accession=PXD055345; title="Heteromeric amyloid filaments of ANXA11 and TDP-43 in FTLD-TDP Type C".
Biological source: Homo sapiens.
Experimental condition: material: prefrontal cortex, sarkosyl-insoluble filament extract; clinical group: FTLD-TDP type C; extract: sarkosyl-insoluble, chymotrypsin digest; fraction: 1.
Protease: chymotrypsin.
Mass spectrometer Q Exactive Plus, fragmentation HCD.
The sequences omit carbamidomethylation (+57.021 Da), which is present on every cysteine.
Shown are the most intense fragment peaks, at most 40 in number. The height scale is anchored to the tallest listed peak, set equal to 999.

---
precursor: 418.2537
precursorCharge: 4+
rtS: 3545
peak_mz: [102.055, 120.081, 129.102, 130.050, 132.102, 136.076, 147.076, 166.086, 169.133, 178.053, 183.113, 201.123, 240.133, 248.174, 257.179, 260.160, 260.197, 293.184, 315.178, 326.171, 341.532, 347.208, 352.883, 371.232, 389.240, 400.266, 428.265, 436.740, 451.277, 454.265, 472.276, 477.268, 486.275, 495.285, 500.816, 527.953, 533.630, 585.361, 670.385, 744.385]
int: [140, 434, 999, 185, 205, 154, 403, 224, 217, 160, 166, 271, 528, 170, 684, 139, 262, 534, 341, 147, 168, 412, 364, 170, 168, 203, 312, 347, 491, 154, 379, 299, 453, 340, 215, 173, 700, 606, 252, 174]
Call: GTRIIEVSGQKIKLQ (very likely)
Formula: C73H132N22O22
Calculated monoisotopic mass: 1668.9887 Da
Source protein: Ras-related protein Rab-14 (RAB14, P61106)
Protein positions: 49-63
Species: Homo sapiens
Observed mass: 1668.986 Da
Peptide ends: one end was not made by the enzyme
Residues whose order the peaks leave open: G1-R3, I5-E6, S8-K13
Interpreted peaks: 147.076 y1, 260.160 y2, 451.277 y8 2+, 500.816 y9 2+, 315.178 b3, 428.265 b4, 670.385 b6, 130.050 y1-NH3, 371.232 y3-NH3, 400.266 a4, 102.055 imm E